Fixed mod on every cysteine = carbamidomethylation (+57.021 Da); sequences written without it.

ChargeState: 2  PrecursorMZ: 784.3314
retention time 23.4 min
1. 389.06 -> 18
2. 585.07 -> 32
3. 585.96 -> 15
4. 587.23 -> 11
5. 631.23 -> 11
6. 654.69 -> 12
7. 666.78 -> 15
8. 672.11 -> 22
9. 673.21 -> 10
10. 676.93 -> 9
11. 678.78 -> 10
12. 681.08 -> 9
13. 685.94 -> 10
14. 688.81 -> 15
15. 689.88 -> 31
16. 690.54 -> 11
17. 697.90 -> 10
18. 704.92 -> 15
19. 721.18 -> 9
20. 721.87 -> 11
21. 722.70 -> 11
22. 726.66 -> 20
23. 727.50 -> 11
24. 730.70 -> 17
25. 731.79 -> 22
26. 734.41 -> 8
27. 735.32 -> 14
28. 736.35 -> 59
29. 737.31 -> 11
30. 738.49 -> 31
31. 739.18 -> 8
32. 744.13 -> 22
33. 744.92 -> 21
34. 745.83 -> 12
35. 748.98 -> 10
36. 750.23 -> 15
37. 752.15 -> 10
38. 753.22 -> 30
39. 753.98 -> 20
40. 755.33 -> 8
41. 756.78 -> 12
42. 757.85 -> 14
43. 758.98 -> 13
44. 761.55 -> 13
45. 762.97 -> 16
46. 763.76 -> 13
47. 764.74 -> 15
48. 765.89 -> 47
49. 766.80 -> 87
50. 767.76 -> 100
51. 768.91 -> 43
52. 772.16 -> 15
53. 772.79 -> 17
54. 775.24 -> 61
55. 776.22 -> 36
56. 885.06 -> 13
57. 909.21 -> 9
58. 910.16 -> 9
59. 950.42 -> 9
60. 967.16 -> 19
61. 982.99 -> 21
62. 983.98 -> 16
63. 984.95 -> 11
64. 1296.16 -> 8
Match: [+42.0106]-M[+15.9949]EGSSGSSDSPVNQK (confidence 90%)
Modified residues: acetylation on the N-terminus and oxidation on M1
Chemical formula: C60H98N18O29S
Theoretical neutral mass: 1566.6468 Da
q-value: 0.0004
Stretches of unproven order: E2-D9, P11-V12, N13-K15
Peak labels: 389.06 is y3, 585.07 is y5, 672.11 is y6, 689.88 is y14++, 982.99 is b10, 762.97 is b8-H2O, 775.24 is precursor-H2O++, 585.96 is y5 13C, 673.21 is y6 13C, 983.98 is b10 13C

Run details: For digestion, trypsin was used. Fragmentation used: CID. MS2 resolution: low (0.5 m/z tolerance).